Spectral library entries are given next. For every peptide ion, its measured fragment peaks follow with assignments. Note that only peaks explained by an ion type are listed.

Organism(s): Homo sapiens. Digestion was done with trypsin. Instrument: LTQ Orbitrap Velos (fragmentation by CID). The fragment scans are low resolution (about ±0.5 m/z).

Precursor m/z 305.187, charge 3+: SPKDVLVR
  175.0 | 4 "y1"
  194.0 | 16 "y3++"
  264.0 | 10 "b5++"
  274.1 | 100 "y2"
  311.6 | 5 "b6-H2O++"
  320.6 | 77 "b6++"
  387.2 | 18 "y3"
  413.7 | 3 "y7++"
  428.1 | 4 "b4"
  527.2 | 34 "b5"
  528.2 | 6 "b5 M+1"
  640.2 | 3 "b6"
Confidence in the match: almost certain, 99%